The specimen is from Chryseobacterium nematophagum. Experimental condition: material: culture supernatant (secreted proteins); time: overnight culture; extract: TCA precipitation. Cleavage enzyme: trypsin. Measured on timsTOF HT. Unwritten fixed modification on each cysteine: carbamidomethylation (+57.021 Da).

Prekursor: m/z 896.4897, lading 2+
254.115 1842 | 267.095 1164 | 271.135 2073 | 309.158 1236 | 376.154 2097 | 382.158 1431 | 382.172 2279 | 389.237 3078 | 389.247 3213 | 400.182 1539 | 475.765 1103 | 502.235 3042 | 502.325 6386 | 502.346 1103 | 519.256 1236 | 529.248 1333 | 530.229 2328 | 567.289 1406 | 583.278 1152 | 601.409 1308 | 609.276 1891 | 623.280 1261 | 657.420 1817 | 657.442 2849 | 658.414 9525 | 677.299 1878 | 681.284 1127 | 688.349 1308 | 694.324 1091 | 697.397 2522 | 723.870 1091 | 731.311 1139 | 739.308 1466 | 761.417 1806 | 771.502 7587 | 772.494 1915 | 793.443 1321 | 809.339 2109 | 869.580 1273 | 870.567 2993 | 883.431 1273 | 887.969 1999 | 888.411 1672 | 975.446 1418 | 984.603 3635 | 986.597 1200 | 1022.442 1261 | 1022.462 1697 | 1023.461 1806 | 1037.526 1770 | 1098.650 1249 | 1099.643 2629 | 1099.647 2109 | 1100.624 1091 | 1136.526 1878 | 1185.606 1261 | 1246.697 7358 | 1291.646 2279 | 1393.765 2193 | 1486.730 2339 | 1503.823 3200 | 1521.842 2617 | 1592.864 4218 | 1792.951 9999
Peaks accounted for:
254.115 → b3-H2O
382.172 → b4-H2O
400.182 → b4
529.248 → b5-H2O
530.229 → b5-NH3
657.420 → y6
677.299 → b6-NH3
694.324 → b6
809.339 → b7
869.580 → y8
887.969 → precursor-NH3++
1022.462 → b9
1023.461 → b9 isotope
1098.650 → y10
1291.646 → b12
1503.823 → y13-NH3
Peptide call: EAAQFFDNVIGVILQK
Certainty: 90%
PTMs: none
Molecular formula: C83H130N20O24
Calculated mass: 1790.9567 Da
Mass error: +4.6 ppm
Matched intensity: 20%
Bond coverage: 7 of 15
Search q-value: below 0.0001
Species: Chryseobacterium nematophagum
Order taken from the database: E1-Q4, G11-V12, I13-K16